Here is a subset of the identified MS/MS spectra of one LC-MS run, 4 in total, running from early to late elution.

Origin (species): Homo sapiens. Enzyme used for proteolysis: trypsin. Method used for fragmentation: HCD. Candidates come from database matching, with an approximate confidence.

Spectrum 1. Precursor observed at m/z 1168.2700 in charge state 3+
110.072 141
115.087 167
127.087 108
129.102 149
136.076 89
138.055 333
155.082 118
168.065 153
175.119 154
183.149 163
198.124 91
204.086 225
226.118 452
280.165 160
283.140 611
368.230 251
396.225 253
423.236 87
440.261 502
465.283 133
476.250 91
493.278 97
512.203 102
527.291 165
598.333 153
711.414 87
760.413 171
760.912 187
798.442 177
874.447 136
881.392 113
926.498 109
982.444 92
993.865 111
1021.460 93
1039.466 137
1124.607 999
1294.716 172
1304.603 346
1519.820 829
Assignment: VSGEEELHTGPPAPQGPLSVPQGLPTQSLASPPAR at M+1
Estimated confidence: 85%
Annotation:
  110.072 imm. H
  127.087 int. GP-28
  155.082 int. GP
  175.119 y1
  226.118 b3-18
  283.140 int. PQG
  396.225 int. QGPL
  423.236 y4-17
  440.261 y4
  493.278 int. PQGPL
  527.291 y5
  598.333 y6
  711.414 y7
  760.413 y15^2+
  760.912 y15^2+ isotope
  798.442 y8
  881.392 b8
  926.498 y9
  982.444 b9
  1021.460 b10-18
  1039.466 b10
  1124.607 y11
  1294.716 y13
  1304.603 b13
  1519.820 y15

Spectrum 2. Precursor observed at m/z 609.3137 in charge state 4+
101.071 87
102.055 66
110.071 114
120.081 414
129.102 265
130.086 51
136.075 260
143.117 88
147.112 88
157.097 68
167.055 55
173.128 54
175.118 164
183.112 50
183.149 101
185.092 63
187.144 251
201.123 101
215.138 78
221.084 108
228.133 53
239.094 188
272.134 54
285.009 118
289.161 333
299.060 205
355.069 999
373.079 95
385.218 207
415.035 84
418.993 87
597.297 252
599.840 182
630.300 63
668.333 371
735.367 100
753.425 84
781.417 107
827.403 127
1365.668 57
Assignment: RLDPDAIPSPIQVIEDDRN[Deamidated]NR
Estimated confidence: 85%
Annotation:
  101.071 imm. Q
  102.055 imm. E
  175.118 y1
  272.134 y2-17
  289.161 y2
  385.218 b3
  597.297 b5
  630.300 y10^2+
  668.333 b6
  735.367 y12^2+
  753.425 a7
  781.417 b7
  827.403 y14^2+

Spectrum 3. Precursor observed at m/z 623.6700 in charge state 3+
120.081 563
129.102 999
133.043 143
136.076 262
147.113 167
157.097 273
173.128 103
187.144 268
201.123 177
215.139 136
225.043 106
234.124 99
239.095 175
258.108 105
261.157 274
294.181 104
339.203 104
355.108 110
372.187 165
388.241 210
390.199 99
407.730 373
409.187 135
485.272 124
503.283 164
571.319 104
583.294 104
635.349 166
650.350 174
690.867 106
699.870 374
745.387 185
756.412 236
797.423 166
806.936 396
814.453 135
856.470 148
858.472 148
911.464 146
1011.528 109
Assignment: GVVTIEQIVDTLPDRGR at M+1
Estimated confidence: 90%
Annotation:
  129.102 a2
  157.097 b2
  173.128 int. VT-28
  187.144 int. TI-28
  201.123 int. VT
  215.139 int. TI
  258.108 int. EQ
  339.203 b4-18
  388.241 y3
  407.730 y7^2+
  571.319 y10^2+
  583.294 y5-17
  635.349 y11^2+
  690.867 y12-18^2+
  699.870 y12^2+
  756.412 y13^2+
  797.423 y7-17
  806.936 y14^2+
  814.453 y7
  856.470 y15^2+
  911.464 y8-18
  1011.528 y9-17

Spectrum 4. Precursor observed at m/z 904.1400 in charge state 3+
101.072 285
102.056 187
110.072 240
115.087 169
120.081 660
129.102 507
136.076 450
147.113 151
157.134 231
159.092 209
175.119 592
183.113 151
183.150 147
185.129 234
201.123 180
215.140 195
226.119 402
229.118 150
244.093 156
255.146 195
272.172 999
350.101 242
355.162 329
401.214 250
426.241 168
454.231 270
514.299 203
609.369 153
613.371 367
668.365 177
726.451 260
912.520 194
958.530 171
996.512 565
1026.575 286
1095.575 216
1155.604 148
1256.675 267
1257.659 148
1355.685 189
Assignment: LREPLSGQDVQMVTENWLVLEPR at M+1
Estimated confidence: 90%
Annotation:
  101.072 imm. Q
  102.056 imm. E
  159.092 imm. W
  175.119 y1
  183.113 int. LS-18
  201.123 int. LS
  244.093 int. QD
  255.146 y2-17
  272.172 y2
  401.214 y3
  514.299 y4
  609.369 b5
  613.371 y5
  726.451 y6
  912.520 y7
  996.512 b9
  1026.575 y8
  1095.575 b10
  1155.604 y9
  1256.675 y10